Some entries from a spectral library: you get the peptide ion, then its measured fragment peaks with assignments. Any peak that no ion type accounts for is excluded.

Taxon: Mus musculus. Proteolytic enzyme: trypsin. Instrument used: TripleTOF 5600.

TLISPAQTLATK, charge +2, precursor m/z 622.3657
129.10=29 = y1-18
215.14=100 = b2
248.16=29 = y2
297.15=43 = int PAQ
328.23=19 = b3
415.24=64 = y8^2+
432.28=24 = y4
511.29=19 = int PAQTL
533.32=44 = y5
644.35=19 = y6-17
661.39=24 = y6
732.44=24 = y7
829.47=81 = y8
916.50=100 = y9
1029.61=34 = y10
Confidence: 99%

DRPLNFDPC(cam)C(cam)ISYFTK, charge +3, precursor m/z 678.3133
120.08=80 = immonium F
129.10=39 = y1-18
130.09=32 = y1-17
136.08=80 = immonium Y
147.11=35 = y1
255.11=36 = b2-17
395.23=17 = y3
418.12=16 = int PC(cam)C(cam)
482.28=18 = b4
596.33=36 = b5
645.32=41 = y5
743.37=21 = b6
841.40=25 = b7-17
858.41=100 = b7
918.45=28 = y7
Confidence: 99%